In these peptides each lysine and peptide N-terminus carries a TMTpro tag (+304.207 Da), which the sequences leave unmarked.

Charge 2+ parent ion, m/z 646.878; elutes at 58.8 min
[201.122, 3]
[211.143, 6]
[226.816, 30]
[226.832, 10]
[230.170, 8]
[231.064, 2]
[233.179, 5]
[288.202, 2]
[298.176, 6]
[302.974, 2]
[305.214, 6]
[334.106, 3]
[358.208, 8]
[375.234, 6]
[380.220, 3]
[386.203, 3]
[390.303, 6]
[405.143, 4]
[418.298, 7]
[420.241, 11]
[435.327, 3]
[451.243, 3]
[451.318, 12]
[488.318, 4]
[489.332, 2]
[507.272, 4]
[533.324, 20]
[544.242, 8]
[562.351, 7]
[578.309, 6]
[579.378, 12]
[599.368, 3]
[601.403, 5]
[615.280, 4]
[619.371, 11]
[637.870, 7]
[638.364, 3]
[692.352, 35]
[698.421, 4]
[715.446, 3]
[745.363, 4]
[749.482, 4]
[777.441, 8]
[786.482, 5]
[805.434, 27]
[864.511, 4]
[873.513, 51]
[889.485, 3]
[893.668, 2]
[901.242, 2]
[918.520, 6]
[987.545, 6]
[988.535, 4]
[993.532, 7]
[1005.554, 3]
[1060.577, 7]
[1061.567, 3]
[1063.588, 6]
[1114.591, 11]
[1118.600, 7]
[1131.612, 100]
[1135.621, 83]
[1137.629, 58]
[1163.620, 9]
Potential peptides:
1) DSANIISIR, 0.99
Mods: only the fixed ones | Calculated monoisotopic mass: 1291.7421 Da | Matched intensity: 30% | Backbone bonds with an ion: 7 of 8 | Measured neutral mass: 1291.741 Da
Explained peaks: 288.202: y2; 305.214: tag ion; 358.208: y3-NH3; 375.234: y3; 386.203: int. SANI; 420.241: b1; 488.318: y4; 507.272: b2; 578.309: b3; 601.403: y5; 637.870: prec-H2O++; 638.364: prec-NH3++; 692.352: b4; 698.421: y6-NH3; 715.446: y6; 777.441: a5; 786.482: y7; 805.434: b5; 873.513: y8; 918.520: b6; 987.545: b7-H2O; 1005.554: b7

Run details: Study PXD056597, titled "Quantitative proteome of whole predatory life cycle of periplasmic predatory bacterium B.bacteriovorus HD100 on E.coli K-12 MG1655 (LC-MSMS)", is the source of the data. Origin (species): Bdellovibrio bacteriovorus HD100. Conditions of this sample: strain: HD100 and K-12 MG1655; material: cell pellet; genotype: wild type; medium: Ca/HEPES buffer. Digestion enzyme: trypsin. Tandem mass spectra were obtained on Orbitrap Fusion Lumos.